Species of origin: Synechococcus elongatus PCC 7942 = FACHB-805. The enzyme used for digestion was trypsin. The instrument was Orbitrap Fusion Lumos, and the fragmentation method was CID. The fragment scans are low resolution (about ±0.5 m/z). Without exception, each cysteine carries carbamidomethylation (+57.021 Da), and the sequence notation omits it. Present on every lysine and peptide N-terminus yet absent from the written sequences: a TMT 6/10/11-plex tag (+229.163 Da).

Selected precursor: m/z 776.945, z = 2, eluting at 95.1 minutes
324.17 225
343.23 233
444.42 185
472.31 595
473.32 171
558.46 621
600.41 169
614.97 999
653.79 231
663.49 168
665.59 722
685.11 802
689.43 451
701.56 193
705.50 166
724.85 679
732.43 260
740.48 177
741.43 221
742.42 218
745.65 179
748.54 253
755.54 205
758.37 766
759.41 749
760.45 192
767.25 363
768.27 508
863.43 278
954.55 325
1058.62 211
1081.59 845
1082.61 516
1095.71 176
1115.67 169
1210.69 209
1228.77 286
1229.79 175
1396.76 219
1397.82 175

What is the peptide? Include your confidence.
1. LEPWLLNWPR (confident)

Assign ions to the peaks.
685.11,y5
1081.59,y8
1210.69,y9
343.23,b1
472.31,b2
755.54,b4
1095.71,b7
444.42,a2
768.27,precursor-H2O^2+
473.32,b2 13C
1082.61,y8 13C

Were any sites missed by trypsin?
The peptide contains none.

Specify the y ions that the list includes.
y5, y8 and y9.

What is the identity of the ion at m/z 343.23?
What appears at m/z 343.23 is b1, namely the first residue (L), charge 1+.